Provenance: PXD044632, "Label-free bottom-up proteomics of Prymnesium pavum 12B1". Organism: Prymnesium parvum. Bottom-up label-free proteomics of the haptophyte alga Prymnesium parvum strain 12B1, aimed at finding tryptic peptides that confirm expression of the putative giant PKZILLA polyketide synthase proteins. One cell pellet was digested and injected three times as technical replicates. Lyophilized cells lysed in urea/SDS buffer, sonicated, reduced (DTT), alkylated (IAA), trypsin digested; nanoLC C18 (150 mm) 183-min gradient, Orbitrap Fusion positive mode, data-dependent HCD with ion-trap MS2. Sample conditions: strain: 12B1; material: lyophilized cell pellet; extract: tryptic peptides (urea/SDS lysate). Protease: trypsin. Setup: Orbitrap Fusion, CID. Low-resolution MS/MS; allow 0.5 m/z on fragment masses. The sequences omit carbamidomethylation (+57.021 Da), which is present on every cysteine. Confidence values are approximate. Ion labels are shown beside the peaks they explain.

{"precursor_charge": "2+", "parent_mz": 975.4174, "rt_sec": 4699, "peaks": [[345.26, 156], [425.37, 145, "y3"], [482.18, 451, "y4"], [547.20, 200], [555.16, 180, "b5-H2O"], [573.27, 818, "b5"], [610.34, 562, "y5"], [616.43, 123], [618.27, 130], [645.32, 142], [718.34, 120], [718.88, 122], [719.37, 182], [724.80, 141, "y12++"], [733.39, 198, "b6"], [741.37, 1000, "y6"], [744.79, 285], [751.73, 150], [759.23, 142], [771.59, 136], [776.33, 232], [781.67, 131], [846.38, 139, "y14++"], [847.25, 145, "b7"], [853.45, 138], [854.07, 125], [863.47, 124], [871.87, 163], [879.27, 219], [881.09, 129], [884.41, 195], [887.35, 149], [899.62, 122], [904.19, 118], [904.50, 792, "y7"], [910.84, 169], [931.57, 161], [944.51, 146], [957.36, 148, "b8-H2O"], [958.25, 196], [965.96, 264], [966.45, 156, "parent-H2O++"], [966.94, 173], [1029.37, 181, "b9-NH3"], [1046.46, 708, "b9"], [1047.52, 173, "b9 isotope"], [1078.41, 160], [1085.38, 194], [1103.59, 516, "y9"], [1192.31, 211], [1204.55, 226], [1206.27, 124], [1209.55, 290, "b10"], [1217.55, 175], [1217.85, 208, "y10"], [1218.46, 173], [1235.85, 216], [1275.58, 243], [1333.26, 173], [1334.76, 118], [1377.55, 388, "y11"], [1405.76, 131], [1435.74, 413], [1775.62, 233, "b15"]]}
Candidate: [-17.0265]-QFENACNQAYMQGHIR
Probability: 0.99
Modifications: cyclisation to pyroglutamate on the N-terminus | Chemical formula: C82H120N26O26S2 | Theoretical neutral mass: 1948.8309 Da | Error: -5.4 ppm | Intensity explained: 51% | Backbone bonds with an ion: 11 of 15